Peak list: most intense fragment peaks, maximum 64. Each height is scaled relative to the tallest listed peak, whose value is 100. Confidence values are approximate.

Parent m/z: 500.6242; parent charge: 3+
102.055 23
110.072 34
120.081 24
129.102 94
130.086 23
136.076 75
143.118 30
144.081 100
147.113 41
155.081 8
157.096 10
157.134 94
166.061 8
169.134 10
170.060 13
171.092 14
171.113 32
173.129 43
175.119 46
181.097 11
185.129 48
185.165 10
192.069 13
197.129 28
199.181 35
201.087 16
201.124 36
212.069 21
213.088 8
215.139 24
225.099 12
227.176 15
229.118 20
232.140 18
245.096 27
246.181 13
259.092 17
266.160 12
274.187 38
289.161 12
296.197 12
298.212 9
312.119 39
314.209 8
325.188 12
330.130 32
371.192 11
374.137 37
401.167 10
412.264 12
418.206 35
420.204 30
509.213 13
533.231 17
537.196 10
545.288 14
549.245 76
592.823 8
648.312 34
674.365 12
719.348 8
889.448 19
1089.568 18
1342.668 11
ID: ALILSLSQFDHKK [very high, 99%]
Modifications: none
Formula: C69H114N18O19
Monoisotopic mass: 1498.8508 Da
Explained intensity: 29%
Protein: Uncharacterized HTH-type transcriptional regulator YerO (yerO, O31500)
Protein positions: 274-286
Species: Bacillus subtilis
Stretches of unproven order: A1-L2, S5-L6, S7-Q8, F9-D10, H11-K12
Assignments:
y1: 147.11
y3: 412.26
y5: 674.37
y7: 889.45
y9: 1089.57
y9²⁺: 545.29
b2: 185.13
b3: 298.21
y1-H2O: 129.10
y1-NH3: 130.09
y10-H2O²⁺: 592.82
a2: 157.13
internal-ILS-H2O: 296.20
internal-ILS: 314.21
imm(H): 110.07
imm(F): 120.08

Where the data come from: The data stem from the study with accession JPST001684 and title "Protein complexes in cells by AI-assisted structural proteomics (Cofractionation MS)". This sample is of Bacillus subtilis subsp. subtilis str. 168 origin. The sample: strain: 168. The protease here was trypsin. Tandem mass spectra were obtained on Q Exactive.